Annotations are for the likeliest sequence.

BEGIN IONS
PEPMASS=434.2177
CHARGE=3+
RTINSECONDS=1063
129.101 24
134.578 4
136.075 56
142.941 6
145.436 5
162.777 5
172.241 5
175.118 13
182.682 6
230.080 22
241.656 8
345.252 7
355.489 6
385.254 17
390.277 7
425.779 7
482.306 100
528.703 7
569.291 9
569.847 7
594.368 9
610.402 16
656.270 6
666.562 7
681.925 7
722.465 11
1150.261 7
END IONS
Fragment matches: 175.118 [y1 +R], 385.254 [y3 +PI], 482.306 [y4 +P], 241.656 [y4++], 610.402 [y5 +K], 569.291 [y9++], 136.075 [imm. Y]
Potential peptides:
1. YM[+15.9949]ENHKPPIR: 99%
Chemical formula: C57H89N17O16S; Error: -6.2 ppm; Explained intensity: 57%; Backbone bonds with an ion: 5 of 9; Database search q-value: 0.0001; Protein match: Phenylalanine--tRNA ligase alpha subunit (pheS, A5FLW1); Position in protein: 175-184; Neutral mass: 1299.631 Da; Order not fixed by the main ion series: M2-H5, P8-I9

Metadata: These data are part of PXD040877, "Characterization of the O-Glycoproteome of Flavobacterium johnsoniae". In terms of species, the sample is from Flavobacterium johnsoniae UW101. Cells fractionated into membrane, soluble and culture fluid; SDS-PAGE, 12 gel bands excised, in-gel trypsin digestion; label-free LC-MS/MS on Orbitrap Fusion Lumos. Sample conditions: strain: UW101; material: soluble fraction; extract: SDS-PAGE gel bands, trypsin digest. The proteins underwent trypsin digestion. Instrument = Orbitrap Fusion Lumos.